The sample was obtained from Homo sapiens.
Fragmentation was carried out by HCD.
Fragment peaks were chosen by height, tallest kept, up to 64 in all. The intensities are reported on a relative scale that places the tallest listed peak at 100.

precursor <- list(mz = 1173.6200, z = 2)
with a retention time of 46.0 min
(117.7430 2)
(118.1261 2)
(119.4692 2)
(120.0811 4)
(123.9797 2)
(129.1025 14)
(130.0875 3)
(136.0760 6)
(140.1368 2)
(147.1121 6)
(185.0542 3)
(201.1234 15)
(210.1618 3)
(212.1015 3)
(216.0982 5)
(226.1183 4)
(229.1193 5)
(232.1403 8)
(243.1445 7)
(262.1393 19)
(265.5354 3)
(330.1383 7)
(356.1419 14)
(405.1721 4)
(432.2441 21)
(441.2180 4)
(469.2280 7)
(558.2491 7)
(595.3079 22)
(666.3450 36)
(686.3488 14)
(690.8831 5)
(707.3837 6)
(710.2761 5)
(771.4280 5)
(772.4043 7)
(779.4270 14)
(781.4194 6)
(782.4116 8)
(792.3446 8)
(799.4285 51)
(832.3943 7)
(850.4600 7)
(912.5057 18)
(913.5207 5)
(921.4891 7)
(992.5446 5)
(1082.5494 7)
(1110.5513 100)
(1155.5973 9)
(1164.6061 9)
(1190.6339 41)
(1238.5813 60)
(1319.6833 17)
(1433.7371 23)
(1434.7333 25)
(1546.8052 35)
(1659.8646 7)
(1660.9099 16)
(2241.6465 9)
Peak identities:
y1 +K 147.1121
y2 +D 262.1393
y4 +GL 432.2441
y5 +Y 595.3079
y6 +A 666.3450
y7 +I 779.4270
y8 +A 850.4600
y9 +A 921.4891
y10 +A 992.5446
y12 +PT 1190.6339
y13 +E 1319.6833
y14 +N 1433.7371
y15 +I 1546.8052
y16 +I 1659.8646
b8 913.5207
y1-18 129.1025
y1-17 130.0875
precursor-18^2+ 1164.6061
Y immonium 136.0760
y14 13C 1434.7333
Plausible peptides:
#1 GLNVM(ox)RIINEPTAAAIAYGLDK - very high
Modified residues: oxidation on M5 | Monoisotopic mass: 2345.2413 Da | Precursor mass error: -6.8 ppm | Bonds covered: 14 of 21 | Residues the ladder does not order: G1-R6, P11-T12, G19-L20